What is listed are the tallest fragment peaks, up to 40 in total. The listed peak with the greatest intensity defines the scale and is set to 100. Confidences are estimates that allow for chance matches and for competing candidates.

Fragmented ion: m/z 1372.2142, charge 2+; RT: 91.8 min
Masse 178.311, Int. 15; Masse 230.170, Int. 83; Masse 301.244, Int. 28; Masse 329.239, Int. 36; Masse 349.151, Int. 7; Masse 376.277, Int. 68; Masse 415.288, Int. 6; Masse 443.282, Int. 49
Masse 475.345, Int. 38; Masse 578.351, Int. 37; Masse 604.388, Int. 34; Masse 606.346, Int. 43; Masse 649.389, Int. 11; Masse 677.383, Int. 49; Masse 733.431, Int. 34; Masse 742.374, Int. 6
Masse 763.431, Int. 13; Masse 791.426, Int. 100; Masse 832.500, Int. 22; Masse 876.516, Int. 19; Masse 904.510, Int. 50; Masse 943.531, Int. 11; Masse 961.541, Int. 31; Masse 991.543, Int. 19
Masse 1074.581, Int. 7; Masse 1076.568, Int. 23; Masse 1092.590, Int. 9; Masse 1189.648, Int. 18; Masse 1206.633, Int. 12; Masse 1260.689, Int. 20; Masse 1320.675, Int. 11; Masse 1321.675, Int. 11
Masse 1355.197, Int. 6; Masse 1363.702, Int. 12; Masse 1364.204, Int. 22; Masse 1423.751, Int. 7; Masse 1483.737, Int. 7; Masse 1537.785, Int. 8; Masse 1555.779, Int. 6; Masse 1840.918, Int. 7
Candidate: (+229.16)-VNYANISTNNYALDEVEEVK(+229.16)
Certainty: almost certain
Elemental formula: C115[13C]8H193N27[15N]2O41; Explained intensity: 96%; Bond coverage: 19 of 19; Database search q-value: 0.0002; Neutral mass: 2742.414 Da; Residues whose order the peaks leave open: none
What each peak is: 376.277 [y1 +K(+229.16)] | 475.345 [y2 +V] | 604.388 [y3 +E] | 733.431 [y4 +E] | 832.500 [y5 +V] | 961.541 [y6 +E] | 1076.568 [y7 +D] | 1189.648 [y8 +L] | 1260.689 [y9 +A] | 1423.751 [y10 +Y] | 1537.785 [y11 +N] | 329.239 [b1 +(+229.16)-V] | 443.282 [b2 +N] | 606.346 [b3 +Y] | 677.383 [b4 +A] | 791.426 [b5 +N] | 904.510 [b6 +I] | 991.543 [b7 +S] | 1092.590 [b8 +T] | 1206.633 [b9 +N] | 1320.675 [b10 +N] | 1483.737 [b11 +Y] | 943.531 [y6-H2O] | 1074.581 [b8-H2O] | 301.244 [a1] | 415.288 [a2] | 578.351 [a3] | 649.389 [a4] | 763.431 [a5] | 876.516 [a6] | 1363.702 [prec-NH3^2] | 349.151 [int(NYA)] | 230.170 [whole tag] | 1321.675 [b10 iso1] | 1364.204 [prec-NH3^2 iso1]

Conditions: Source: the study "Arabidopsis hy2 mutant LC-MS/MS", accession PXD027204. Origin (species): Arabidopsis thaliana. Seedlings lysed in urea/SDS buffer, FASP digestion, TMT6 labelling, offline pre-fractionation on Ultimate 3000, nano-LC-MS/MS on Orbitrap Fusion Lumos with EASY-nLC; Proteome Discoverer 2.1 and Scaffold Q+. Experimental condition: strain: Col-4; material: seedlings; genotype: wild type; medium: half-strength Murashige and Skoog, 1% sucrose, agar; fraction: 5. enzyme=trypsin. MS2 spectra: HCD, acquired on Orbitrap Fusion Lumos.